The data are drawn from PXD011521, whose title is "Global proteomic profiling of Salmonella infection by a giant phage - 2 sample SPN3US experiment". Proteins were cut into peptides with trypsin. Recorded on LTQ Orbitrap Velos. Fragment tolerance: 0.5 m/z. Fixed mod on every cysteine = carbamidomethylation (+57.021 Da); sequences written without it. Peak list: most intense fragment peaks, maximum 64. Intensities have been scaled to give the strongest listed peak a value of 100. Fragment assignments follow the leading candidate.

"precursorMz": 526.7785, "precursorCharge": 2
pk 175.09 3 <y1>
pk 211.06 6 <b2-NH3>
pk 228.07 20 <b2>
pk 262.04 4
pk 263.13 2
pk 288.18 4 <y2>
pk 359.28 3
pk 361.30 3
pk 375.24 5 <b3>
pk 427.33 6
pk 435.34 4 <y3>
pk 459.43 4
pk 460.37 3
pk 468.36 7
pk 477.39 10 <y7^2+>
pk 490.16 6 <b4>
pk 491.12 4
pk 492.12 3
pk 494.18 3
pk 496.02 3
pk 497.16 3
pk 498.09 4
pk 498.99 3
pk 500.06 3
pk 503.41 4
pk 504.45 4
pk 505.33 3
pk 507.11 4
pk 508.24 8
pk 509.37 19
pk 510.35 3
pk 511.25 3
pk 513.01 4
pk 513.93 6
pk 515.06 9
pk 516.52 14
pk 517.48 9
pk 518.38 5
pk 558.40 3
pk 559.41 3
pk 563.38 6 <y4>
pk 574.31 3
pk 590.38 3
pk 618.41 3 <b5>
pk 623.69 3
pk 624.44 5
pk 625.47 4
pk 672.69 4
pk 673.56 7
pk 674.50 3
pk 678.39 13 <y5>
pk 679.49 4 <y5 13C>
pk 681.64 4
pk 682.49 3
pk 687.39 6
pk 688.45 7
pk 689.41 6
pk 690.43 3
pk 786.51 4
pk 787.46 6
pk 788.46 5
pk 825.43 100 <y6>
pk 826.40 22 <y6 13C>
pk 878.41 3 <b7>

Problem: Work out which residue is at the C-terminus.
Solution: R = arginine.

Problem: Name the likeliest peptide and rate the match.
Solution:
* VQFDQFLR, confident, 99%

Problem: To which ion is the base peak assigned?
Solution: Peak m/z 825.43 -> y6: the last 6 residues (FDQFLR), charge 1+.